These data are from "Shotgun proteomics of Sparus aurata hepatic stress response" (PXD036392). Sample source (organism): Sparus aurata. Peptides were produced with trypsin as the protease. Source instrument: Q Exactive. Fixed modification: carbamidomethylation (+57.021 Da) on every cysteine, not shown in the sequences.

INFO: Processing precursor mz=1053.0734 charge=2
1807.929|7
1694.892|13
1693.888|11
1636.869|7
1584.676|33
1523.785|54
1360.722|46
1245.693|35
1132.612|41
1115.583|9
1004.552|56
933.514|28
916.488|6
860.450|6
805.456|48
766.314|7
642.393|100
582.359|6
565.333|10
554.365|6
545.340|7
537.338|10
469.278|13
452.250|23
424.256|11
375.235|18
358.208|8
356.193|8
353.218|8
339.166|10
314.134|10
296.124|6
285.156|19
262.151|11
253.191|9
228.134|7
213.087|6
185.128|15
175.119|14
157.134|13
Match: ALLNGLYDLQAQYPGILSR
ID confidence: 0.99
Modified residues: none
Elemental formula: C96H153N25O28
Precursor error: +0.3 ppm
Share of listed intensity explained: 84%
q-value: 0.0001
Source protein: 4-aminobutyrate aminotransferase, mitochondrial (ABAT, A0A671UYV3)
Residues: 414-432
Measured neutral mass: 2104.132 Da
Residues whose order the peaks leave open: A1-L2, G15-I16
Annotated peaks:
1807.929|7 (y16)
1694.892|13 (y15 M+1)
1693.888|11 (y15)
1636.869|7 (y14)
1584.676|33 (?)
1523.785|54 (y13)
1360.722|46 (y12)
1245.693|35 (y11)
1132.612|41 (y10)
1115.583|9 (y10-NH3)
1004.552|56 (y9)
933.514|28 (y8)
916.488|6 (y8-NH3)
860.450|6 (b8)
805.456|48 (y7)
766.314|7 (?)
642.393|100 (y6)
582.359|6 (b6)
565.333|10 (b6-NH3)
554.365|6 (a6)
545.340|7 (y5)
537.338|10 (?)
469.278|13 (b5)
452.250|23 (b5-NH3)
424.256|11 (?)
375.235|18 (y3)
358.208|8 (y3-NH3)
356.193|8 (?)
353.218|8 (?)
339.166|10 (?)
314.134|10 (?)
296.124|6 (?)
285.156|19 (internal LNG)
262.151|11 (y2)
253.191|9 (?)
228.134|7 (internal LN)
213.087|6 (?)
185.128|15 (b2)
175.119|14 (y1)
157.134|13 (a2)